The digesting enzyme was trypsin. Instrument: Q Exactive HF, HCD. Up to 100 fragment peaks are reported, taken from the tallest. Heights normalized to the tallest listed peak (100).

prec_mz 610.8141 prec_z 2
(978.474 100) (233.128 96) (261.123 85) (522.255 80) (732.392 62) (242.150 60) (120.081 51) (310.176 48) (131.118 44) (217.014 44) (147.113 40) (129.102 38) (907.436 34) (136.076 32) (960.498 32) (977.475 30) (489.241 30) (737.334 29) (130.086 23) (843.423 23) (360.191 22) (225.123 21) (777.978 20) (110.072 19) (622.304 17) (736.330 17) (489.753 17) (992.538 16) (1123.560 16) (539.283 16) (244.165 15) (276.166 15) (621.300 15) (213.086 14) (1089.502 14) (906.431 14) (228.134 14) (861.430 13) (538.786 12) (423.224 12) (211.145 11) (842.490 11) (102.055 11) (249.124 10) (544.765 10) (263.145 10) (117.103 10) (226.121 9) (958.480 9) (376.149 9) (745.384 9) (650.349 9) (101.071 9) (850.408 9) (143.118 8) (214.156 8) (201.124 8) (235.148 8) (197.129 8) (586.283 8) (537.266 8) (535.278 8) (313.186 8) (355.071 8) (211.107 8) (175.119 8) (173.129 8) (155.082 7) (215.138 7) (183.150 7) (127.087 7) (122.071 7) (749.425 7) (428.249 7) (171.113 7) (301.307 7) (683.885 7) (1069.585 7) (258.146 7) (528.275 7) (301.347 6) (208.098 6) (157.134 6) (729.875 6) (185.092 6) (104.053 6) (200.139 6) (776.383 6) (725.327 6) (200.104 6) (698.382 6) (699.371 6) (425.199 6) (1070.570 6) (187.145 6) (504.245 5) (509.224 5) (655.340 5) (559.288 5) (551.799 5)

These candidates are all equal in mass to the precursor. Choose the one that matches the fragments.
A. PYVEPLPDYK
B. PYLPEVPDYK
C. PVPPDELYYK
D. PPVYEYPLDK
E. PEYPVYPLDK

Final answer: A, PYVEPLPDYK.

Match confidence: 0.99
Interpreted peaks: E immonium = 102.055; y1-H2O = 129.102; y1-NH3 = 130.086; Y immonium = 136.076; y1 = 147.113; a2 = 233.128; b2 = 261.123; y2 = 310.176; b3 = 360.191; int PDY = 376.149; int PLPD = 423.224; y3 = 425.199; y4-H2O = 504.245; y4 = 522.255; b5 = 586.283; b6 = 699.371; y6 = 732.392; y7-H2O = 843.423; y7 = 861.430; y8 = 960.498; y9 = 1123.560